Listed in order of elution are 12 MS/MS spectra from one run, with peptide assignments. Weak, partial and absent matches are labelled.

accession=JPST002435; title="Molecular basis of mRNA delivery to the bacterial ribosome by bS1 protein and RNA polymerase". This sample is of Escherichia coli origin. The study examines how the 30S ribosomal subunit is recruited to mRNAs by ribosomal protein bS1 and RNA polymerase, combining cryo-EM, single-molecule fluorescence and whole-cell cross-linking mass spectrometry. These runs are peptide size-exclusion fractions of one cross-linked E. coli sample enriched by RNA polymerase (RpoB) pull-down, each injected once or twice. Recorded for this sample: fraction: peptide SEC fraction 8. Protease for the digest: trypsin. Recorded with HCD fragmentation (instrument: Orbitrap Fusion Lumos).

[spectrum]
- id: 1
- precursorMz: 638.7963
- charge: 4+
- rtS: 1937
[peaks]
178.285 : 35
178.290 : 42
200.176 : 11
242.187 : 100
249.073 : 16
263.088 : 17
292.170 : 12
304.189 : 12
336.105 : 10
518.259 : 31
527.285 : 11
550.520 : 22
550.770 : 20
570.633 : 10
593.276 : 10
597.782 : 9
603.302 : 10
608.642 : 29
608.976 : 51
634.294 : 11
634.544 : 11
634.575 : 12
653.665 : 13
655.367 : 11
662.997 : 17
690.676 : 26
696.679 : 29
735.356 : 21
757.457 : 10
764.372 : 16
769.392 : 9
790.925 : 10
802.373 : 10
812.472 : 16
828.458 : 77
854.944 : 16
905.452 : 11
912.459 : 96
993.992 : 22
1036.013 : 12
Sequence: unidentified

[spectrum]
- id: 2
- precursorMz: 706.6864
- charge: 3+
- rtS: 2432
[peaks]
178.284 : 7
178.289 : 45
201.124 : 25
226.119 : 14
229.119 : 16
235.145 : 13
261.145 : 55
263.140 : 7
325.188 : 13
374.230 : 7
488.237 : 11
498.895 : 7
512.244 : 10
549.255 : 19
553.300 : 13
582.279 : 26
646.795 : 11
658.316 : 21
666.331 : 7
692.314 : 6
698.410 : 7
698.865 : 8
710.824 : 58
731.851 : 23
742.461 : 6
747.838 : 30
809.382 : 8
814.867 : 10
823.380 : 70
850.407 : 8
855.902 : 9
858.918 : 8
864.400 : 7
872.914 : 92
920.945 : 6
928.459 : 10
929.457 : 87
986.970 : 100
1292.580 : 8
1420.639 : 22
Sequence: no confident match

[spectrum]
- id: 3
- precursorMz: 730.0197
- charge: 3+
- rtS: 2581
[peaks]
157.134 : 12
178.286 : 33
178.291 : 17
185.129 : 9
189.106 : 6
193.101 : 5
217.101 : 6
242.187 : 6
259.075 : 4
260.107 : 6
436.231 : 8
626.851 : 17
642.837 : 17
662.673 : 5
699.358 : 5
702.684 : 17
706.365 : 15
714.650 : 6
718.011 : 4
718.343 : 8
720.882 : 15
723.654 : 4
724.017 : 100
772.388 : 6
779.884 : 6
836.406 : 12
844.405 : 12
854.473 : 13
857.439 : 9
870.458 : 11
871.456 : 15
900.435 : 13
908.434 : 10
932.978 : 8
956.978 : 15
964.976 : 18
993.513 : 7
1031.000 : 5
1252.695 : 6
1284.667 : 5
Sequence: QMLQEM(ox)GREPTPE(me)ELAE(me)R (very weak) / QMLQEM(ox)GREPTPEE(me)LAE(me)R (very weak) / QMLQEM(ox)GREPTPE(me)E(me)LAER (very weak)
Too few site-determining ions to place the modification firmly.
Identified fragments, taking the likeliest candidate:
mz,ion
871.456,y7
436.231,y7++
706.365,y12++
779.884,y13++
844.405,y14++
908.434,y15++
964.976,y16++
260.107,b2
932.978,y16-CH4SO++
724.017,parent-H2O+++
157.134,internal LA-CO
185.129,internal LA

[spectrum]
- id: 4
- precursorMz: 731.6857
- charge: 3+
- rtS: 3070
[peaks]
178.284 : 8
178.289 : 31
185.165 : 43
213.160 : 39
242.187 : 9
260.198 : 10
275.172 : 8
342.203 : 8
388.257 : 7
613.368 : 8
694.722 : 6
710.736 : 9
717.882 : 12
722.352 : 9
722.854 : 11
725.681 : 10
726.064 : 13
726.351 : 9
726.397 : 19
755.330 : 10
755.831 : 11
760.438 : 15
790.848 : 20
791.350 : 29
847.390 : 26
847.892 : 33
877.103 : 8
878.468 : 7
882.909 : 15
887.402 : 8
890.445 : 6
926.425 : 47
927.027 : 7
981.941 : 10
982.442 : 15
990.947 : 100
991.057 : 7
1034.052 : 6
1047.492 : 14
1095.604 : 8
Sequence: VLESAIAN(-nh3)AEHNDGADIDDLK (very weak) / VLESAIANAEHN(-nh3)DGADIDDLK (very weak)
Too few site-determining ions to place the modification firmly.
Identified fragments, taking the likeliest candidate:
mz,ion
260.198,y2
755.330,y14++
790.848,y15++
847.390,y16++
882.909,y17++
926.425,y18++
990.947,y19++
1047.492,y20++
213.160,b2
342.203,b3
242.187,y2-H2O
981.941,y19-H2O++
982.442,y19-NH3++
185.165,a2
725.681,parent-H2O+++
755.831,y14++ isotope
791.350,y15++ isotope
847.892,y16++ isotope

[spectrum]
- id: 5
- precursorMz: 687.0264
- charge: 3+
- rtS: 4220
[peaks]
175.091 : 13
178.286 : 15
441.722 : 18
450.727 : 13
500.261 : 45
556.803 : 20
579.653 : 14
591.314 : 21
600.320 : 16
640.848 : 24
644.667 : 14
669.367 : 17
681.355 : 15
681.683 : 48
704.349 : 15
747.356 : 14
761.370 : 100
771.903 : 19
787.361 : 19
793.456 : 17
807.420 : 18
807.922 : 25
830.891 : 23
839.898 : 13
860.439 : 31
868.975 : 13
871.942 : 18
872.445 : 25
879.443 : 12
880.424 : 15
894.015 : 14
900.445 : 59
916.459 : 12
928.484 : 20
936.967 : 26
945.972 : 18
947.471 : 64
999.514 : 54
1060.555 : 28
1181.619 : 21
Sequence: DRVEDATLVLSVGDE(me)VEAK (very weak) / DRVEDATLVLSVGDEVE(me)AK (very weak) / DRVEDATLVLSVGD(me)EVEAK (very weak)
Too few site-determining ions to place the modification firmly.
Identified fragments, taking the likeliest candidate:
mz,ion
704.349,y6
761.370,y7
860.439,y8
947.471,y9
1060.555,y10
787.361,b7
900.445,b8
450.727,b8++
999.514,b9
500.261,b9++
556.803,b10++
600.320,b11++
771.903,y15-NH3++
441.722,b8-H2O++
1181.619,b11-H2O
591.314,b11-H2O++
640.848,b12-H2O++
872.445,a8
681.355,parent-NH3+++

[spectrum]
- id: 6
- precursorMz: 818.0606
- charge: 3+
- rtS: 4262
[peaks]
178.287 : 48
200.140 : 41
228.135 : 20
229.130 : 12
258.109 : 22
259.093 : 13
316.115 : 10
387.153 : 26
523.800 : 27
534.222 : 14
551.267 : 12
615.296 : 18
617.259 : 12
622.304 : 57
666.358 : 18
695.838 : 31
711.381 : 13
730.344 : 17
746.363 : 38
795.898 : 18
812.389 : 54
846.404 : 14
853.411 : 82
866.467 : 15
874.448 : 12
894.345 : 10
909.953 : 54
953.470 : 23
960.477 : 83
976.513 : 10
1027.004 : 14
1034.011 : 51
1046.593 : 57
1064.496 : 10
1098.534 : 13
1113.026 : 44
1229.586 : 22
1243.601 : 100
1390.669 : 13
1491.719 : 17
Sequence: NIVDGN(-nh3)HQMEPGMPESFNVLLK (very weak) / NIVDGNHQ(-nh3)MEPGMPESFNVLLK (very weak)
Too few site-determining ions to place the modification firmly.
Identified fragments, taking the likeliest candidate:
mz,ion
1046.593,y9
523.800,y9++
666.358,y12++
1113.026,y20++
228.135,b2
200.140,a2
812.389,parent-NH3+++

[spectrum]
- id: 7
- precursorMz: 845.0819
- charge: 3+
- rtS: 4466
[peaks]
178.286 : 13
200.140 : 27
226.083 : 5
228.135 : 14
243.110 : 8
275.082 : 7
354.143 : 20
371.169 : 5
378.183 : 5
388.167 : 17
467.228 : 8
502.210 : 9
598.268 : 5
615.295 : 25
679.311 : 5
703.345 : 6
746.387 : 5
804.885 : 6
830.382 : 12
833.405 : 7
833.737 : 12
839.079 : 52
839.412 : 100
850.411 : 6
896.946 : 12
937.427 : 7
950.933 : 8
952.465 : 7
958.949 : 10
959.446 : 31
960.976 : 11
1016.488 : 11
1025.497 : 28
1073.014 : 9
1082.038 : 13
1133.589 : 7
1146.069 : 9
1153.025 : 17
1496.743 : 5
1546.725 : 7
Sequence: QNQLEQLAEQYDELKHEFE(me)K (very weak) / QNQLEQLAEQYDELKHE(me)FEK (very weak)
Too few site-determining ions to place the modification firmly.
Identified fragments, taking the likeliest candidate:
mz,ion
703.345,y5
804.885,y12++
896.946,y14++
960.976,y15++
1025.497,y16++
1082.038,y17++
1146.069,y18++
243.110,b2
371.169,b3
952.465,y15-NH3++
1016.488,y16-H2O++
226.083,b2-NH3
354.143,b3-NH3
467.228,b4-NH3
839.079,parent-H2O+++
839.412,parent-NH3+++

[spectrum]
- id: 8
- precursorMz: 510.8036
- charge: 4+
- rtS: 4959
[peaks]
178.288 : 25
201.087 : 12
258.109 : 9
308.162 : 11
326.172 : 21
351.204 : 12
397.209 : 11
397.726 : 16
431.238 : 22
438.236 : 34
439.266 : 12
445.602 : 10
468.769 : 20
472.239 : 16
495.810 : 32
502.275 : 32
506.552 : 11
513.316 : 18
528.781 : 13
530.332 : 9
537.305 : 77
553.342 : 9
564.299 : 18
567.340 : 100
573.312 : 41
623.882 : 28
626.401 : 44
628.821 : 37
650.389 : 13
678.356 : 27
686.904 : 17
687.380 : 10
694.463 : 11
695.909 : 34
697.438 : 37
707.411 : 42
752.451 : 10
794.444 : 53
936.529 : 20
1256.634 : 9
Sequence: RPKE(me)PAILAE(me)ISGIVSFGK (very weak) / R(me)PKEPAILAE(me)ISGIVSFGK (very weak)
Too few site-determining ions to place the modification firmly.
Identified fragments, taking the likeliest candidate:
mz,ion
351.204,y3
438.236,y4
537.305,y5
650.389,y6
707.411,y7
794.444,y8
397.726,y8++
495.810,b9++
567.340,b10++
623.882,b11++
695.909,b13++
752.451,b14++
686.904,b13-H2O++
506.552,parent-NH3++++

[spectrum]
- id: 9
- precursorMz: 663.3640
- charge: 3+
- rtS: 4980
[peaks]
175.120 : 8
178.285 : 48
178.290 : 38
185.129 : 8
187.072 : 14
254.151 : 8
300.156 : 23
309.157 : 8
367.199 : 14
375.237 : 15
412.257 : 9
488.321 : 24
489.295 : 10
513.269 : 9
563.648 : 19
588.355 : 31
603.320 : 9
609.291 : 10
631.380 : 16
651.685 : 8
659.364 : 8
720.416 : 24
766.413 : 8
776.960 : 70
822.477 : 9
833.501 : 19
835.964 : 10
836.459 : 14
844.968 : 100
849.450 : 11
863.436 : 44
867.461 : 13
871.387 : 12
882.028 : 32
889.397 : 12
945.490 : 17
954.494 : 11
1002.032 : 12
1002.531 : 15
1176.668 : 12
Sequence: DAIPTQSVLT(-h2o)ITSNVVYGK (very weak) / DAIPTQS(-h2o)VLTITSNVVYGK (very weak)
Too few site-determining ions to place the modification firmly.
Identified fragments, taking the likeliest candidate:
mz,ion
367.199,y3
766.413,y7
867.461,y8
1176.668,y11
844.968,y16++
563.648,y16+++
187.072,b2
300.156,b3
849.450,y8-H2O
835.964,y16-H2O++
836.459,y16-NH3++
609.291,b6-NH3
513.269,internal PTQSV

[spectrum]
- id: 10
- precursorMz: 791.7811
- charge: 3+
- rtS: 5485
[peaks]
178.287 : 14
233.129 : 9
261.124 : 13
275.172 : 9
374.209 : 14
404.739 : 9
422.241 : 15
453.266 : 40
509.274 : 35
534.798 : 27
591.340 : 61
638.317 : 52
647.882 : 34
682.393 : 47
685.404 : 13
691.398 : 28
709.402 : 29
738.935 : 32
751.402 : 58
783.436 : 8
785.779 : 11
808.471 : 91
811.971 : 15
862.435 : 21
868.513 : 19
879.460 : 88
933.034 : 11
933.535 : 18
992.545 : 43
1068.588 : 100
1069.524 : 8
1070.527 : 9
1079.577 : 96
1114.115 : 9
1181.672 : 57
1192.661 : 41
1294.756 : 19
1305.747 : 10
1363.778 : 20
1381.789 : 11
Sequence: unidentified

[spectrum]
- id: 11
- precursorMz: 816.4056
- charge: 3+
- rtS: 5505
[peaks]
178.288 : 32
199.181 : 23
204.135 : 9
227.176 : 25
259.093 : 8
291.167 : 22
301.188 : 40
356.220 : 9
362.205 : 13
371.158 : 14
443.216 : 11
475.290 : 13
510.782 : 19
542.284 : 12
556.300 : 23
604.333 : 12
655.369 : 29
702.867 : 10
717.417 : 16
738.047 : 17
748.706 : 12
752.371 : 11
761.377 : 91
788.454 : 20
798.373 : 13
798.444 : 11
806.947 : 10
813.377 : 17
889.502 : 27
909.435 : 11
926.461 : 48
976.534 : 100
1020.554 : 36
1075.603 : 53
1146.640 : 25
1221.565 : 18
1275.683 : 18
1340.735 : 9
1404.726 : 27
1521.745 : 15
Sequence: DAQGNDVLIPGTDMPAQYFLPGK (weak)
Identified fragments:
mz,ion
204.135,y2
301.188,y3
1020.554,y9
510.782,y9++
1521.745,y14
761.377,y14++
813.377,b8
926.461,b9
752.371,y14-H2O++
909.435,b9-NH3
371.158,internal PGTD

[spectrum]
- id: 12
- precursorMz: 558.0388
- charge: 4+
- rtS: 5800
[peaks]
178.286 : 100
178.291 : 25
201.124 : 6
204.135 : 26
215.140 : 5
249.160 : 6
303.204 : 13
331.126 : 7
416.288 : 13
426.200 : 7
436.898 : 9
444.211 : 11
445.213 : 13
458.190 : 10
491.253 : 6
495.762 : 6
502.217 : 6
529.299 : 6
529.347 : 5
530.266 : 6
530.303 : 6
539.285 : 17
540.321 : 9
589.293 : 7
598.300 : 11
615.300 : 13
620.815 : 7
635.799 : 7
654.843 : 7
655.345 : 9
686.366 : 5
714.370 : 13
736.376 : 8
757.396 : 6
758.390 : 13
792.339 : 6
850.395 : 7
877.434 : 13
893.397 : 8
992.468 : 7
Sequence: LDESGIVYIGAEVTGGDILVGK plus an aluminium ion in place of three protons (+23.958 Da), site not determined (weak)
Identified fragments:
mz,ion
204.135,y2
303.204,y3
416.288,y4
758.390,y15++
502.217,b5
615.300,b6
714.370,b7
877.434,b8
201.124,a2
331.126,internal TGGD